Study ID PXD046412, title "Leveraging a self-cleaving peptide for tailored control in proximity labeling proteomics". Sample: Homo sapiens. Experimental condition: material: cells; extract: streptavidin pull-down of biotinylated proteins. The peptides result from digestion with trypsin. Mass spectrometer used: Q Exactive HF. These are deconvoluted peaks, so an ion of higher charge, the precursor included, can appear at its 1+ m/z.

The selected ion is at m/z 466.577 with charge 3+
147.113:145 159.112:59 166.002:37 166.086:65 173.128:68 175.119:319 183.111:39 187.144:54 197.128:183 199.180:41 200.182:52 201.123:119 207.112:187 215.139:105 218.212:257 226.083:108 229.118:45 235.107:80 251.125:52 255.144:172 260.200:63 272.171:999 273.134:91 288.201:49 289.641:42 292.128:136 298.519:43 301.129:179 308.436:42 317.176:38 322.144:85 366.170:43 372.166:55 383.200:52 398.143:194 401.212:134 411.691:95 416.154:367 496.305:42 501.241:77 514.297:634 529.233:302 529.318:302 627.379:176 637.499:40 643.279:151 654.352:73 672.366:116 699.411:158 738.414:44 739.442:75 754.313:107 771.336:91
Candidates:
1) HYDLNQLLEPR - very high, 99%
Formula: C62H96N18O19
Calculated monoisotopic mass: 1396.7099 Da
Intensity explained: 60%
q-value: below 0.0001
Neutral mass: 1396.709 Da
Identified fragments:
175.12	y1
201.12	int. DL-CO
229.12	int. DL
255.14	y2-NH3
272.17	y2
273.13	a2
301.13	b2
322.14	b5++
383.20	y3-H2O
398.14	b3-H2O
401.21	y3
416.15	b3
501.24	a4
514.30	y4
529.23	b4
627.38	y5
643.28	b5
738.41	y6-NH3
754.31	b6-NH3
771.34	b6